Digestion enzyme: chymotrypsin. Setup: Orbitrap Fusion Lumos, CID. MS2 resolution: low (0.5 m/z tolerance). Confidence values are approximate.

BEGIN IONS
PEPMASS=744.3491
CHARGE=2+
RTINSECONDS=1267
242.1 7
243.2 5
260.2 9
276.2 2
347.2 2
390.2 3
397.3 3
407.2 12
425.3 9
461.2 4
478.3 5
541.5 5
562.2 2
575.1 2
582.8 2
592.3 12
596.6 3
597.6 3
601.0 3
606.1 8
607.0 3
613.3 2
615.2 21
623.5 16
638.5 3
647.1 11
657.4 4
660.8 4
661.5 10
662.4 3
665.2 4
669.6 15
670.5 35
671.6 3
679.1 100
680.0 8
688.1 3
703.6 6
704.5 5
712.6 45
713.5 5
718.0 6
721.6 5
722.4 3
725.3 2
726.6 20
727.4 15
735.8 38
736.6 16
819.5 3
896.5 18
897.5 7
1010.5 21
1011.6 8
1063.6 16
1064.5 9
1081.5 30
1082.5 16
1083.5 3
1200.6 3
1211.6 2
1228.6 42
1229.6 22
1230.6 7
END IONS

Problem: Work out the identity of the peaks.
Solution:
  242.1 y2-H2O
  260.2 y2 or a3
  390.2 y3-NH3
  397.3 a4
  407.2 y3 or b4-H2O
  425.3 b4
  461.2 y4-NH3
  478.3 y4
  592.3 y5
  601.0 y11 2+
  615.2 b12 2+
  657.4 y12 2+
  669.6 b6
  679.1 b13 2+
  726.6 b7
  735.8 p-H2O 2+
  819.5 y8
  896.5 b9
  897.5 b9 M+1
  1010.5 b10
  1011.6 b10 M+1
  1063.6 y10 or b11-H2O
  1081.5 b11
  1082.5 b11 M+1
  1211.6 b12-NH3
  1228.6 b12
  1229.6 b12 M+1

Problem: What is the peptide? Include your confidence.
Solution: SSLHPM[Oxidation]GGLNAM[Oxidation]QL
Reliability: very strong
Alternatives: -

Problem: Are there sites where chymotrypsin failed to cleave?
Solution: 2, namely after L3 and L9.

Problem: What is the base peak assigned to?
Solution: The peak at m/z 679.1 comes from b13 2+, that is, the first 13 residues (SSLHPMGGLNAMQ), charge 2+.